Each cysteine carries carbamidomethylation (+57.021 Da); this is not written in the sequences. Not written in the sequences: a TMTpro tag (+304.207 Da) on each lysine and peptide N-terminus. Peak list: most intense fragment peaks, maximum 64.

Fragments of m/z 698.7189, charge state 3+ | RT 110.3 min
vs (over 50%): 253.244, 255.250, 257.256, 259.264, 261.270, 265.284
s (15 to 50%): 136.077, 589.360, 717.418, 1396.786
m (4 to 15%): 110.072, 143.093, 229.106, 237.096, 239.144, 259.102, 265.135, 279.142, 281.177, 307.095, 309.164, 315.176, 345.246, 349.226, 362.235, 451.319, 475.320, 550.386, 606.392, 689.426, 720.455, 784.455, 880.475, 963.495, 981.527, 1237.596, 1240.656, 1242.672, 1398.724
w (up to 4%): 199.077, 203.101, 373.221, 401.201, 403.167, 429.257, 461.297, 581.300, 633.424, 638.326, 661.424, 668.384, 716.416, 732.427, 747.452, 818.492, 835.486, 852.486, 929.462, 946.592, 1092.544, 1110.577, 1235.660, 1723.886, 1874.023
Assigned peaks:
ion	m/z
y1	451.32
y2	550.39
y4	784.46
b1	362.24
b2	475.32
b3	589.36
b4	717.42
b5	880.48
b6	981.53
b7	1110.58
y3-CH4SO	633.42
y4-CH4SO	720.46
a4	689.43
a5	852.49
immonium Y	136.08
Best hit: GLNQYTESISM(ox)VK
Confidence: 0.99
Next best: nothing close
Modifications: oxidation on M11; Elemental formula: C79[13C]14H154N18[15N]4O29S; Calculated monoisotopic mass: 2093.1324 Da; Matched intensity: 22%; Backbone bonds with an ion: 10 of 12; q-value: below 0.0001; Observed mass: 2093.135 Da; Order not fixed by the main ion series: S8-I9, S10-M11

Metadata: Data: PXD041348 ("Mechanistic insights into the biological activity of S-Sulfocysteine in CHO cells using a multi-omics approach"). The sample was taken from Cricetulus griseus. Experimental condition: run type: fraction series; strain: CHO-K1 GS; material: cells; extract: tryptic peptides, high pH reversed-phase fraction; fraction: fraction 3. The proteins had been digested by trypsin. Instrument | timsTOF Pro.